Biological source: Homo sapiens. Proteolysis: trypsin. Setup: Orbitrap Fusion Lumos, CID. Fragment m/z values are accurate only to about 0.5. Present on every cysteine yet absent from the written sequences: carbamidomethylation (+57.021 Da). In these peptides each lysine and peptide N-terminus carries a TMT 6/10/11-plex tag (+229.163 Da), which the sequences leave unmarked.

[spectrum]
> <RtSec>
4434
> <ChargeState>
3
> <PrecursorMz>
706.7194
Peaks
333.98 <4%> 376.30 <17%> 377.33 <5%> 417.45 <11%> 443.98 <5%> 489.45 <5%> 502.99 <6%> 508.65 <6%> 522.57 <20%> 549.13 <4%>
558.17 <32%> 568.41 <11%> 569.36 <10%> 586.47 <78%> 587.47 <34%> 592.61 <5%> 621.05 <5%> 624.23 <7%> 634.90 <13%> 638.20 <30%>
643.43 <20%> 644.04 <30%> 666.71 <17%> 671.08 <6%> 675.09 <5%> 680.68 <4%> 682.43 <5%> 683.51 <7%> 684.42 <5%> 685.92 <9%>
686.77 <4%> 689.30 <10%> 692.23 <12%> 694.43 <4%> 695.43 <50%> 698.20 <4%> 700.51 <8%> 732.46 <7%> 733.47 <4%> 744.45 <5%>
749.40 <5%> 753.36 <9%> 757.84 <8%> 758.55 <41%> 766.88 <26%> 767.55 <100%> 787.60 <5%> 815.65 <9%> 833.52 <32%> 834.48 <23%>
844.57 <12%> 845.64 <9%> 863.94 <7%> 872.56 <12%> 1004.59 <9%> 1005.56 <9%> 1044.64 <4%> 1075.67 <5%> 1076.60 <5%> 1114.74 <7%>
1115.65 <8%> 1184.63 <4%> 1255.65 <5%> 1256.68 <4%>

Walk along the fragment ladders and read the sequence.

The precursor ion (m/z 706.7194, charge 3+) has a neutral mass of 2117.136 Da.

Starting from water plus a proton (19.018), the y series reads from the C-terminus:
y1 376.30: +357.28 = K(+229.16)
y2 489.45: +113.15 = L/I
y3 586.47: +97.02 = P
y4 700.51: +114.04 = N
y5 787.60: +87.09 = S
y6 844.57: +56.97 = G
y7 1004.59: +160.02 = C(+57.02)
y8 1075.67: +71.08 = A
Interval from the last y ion to the full peptide (MH+): 1042.47 = a gap that this step does not resolve

b series, read from the N-terminus, beginning at a proton (1.007):
b 732.46: +731.45 = a gap that this step does not resolve
b 833.52: +101.06 = T
b 1114.74: +281.22 = a gap that this step does not resolve

The complement of y 1075.67 lies 209.96 from b 833.52: a gap that fits L/I + P (order open)

Result: {731.45}T{209.96}ACGSNPLK, incomplete where a mass is shown. Read L as L or I.

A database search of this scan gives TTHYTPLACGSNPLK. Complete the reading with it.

[TMT6plex]-TTHY weighs 731.381, for the gap of 731.45.
PL weighs 210.137, for the gap of 209.96.
Calculated mass 2117.135 Da; observed 2117.136 Da.

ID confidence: 0.99
Peak assignments: y3 at 586.47, y3 M+1 at 587.47, b8²⁺ at 558.17, b5 at 833.52, b9²⁺ at 638.20, b12²⁺ at 766.88, y10²⁺ at 643.43, b7²⁺ at 522.57, b10²⁺ at 666.71, y1 at 376.30, y6 at 844.57, b5²⁺ at 417.45, y3-H2O at 568.41, y7 at 1004.59, b13²⁺ at 815.65, y4 at 700.51, b4 at 732.46, b8 at 1114.74, y4-NH3 at 683.51, y7²⁺ at 502.99, y5 at 787.60, y2 at 489.45, y1 M+1 at 377.33, y8 at 1075.67, b4 M+1 at 733.47